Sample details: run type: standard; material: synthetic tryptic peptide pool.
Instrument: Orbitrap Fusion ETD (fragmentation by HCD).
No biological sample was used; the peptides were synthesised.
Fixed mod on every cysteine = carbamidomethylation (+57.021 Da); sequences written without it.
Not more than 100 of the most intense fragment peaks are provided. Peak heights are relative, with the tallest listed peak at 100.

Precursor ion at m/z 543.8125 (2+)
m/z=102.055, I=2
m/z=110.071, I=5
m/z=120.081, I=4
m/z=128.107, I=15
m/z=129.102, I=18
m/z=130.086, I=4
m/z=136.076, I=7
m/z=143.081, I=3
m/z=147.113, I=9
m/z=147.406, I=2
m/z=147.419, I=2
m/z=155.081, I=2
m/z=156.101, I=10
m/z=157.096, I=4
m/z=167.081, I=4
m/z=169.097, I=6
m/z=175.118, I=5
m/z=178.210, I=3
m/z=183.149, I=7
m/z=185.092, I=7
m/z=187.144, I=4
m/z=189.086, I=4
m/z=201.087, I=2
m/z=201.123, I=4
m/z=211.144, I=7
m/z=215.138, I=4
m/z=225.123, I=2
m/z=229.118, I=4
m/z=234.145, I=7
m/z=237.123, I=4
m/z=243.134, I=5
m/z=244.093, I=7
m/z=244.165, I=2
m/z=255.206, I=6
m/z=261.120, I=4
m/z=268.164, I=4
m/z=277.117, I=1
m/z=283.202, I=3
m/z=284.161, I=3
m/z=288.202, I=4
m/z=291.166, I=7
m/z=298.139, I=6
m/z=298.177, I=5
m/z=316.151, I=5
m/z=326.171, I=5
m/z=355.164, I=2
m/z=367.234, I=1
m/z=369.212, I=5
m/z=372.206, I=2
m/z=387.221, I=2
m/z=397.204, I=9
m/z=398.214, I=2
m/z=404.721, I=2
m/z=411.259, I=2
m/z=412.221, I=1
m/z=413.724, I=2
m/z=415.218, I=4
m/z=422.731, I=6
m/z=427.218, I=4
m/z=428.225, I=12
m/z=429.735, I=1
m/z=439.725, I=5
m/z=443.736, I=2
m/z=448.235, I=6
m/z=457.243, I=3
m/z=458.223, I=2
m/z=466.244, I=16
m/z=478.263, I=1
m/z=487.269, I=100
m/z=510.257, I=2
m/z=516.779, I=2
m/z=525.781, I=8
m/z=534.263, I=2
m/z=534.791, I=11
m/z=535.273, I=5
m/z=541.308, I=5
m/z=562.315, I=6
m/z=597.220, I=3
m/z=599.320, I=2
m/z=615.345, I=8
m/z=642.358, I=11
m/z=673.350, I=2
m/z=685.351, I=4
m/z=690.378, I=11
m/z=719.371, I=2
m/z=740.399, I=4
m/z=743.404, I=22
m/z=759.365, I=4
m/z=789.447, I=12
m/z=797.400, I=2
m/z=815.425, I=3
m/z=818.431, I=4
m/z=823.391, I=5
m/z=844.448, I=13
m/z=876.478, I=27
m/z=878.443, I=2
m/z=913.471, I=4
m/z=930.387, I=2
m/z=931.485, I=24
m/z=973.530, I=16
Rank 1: LPSVQTNISK - 0.99
Modified residues: none; Elemental formula: C47H83N13O16; Calculated monoisotopic mass: 1085.6081 Da; Bond coverage: 8 of 9; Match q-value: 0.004; Neutral mass: 1085.610 Da; Residues whose order the peaks leave open: T6-N7
Peak identities: {"129.102": "y1-H2O", "130.086": "y1-NH3", "147.113": "y1", "183.149": "a2", "211.144": "b2", "234.145": "y2", "284.161": "int PSV", "298.177": "b3", "412.221": "int PSVQ", "429.735": "y8-H2O 2+", "457.243": "int QTNI", "478.263": "y9-H2O 2+", "487.269": "y9 2+", "562.315": "y5", "673.350": "y6-NH3", "690.378": "y6", "740.399": "b7", "789.447": "y7", "876.478": "y8", "973.530": "y9"}